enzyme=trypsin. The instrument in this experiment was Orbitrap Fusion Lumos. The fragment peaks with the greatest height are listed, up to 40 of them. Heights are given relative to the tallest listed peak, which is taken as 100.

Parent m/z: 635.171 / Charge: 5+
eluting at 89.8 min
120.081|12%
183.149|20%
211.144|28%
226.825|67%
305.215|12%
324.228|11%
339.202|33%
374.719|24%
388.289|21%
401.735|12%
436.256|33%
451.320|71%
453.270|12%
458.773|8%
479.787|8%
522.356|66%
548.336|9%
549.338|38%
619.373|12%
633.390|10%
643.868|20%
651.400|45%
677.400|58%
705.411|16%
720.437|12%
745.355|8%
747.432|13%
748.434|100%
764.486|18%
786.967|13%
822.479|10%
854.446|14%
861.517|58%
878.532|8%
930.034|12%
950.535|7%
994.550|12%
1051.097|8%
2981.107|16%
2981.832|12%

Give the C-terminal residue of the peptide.
The residue is lysine (K).

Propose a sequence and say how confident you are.
(tmtpro)-MLQALPLIESGAADK(tmtpro)FNLEAK(tmtpro)
Conf.: 99%

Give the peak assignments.
y1: 451.320
y2: 522.356
y3: 651.400
y4: 764.486
y5: 878.532
y8^2+: 786.967
y9^2+: 822.479
y12^2+: 930.034
y13^2+: 994.550
y14^2+: 1051.097
b1: 436.256
b2: 549.338
b3: 677.400
b4: 748.434
b5: 861.517
y3-18: 633.390
y7-18^2+: 720.437
LP-28 internal: 183.149
LP internal: 211.144
LPL internal: 324.228
PLIE internal: 453.270
DK(tmtpro) internal: 548.336
ADK(tmtpro) internal: 619.373
imm(F): 120.081
whole tag: 305.215

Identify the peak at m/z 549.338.
m/z 549.338 is assigned as b2, that is, the first 2 residues (ML), charge 1+.

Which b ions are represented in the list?
b1, b2, b3, b4 and b5.

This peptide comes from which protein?
Asparaginase (Bd2485, Q6MKB9), residues 81 to 101.

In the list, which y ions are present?
y1, y2, y3, y4, y5, y8, y9, y12, y13 and y14.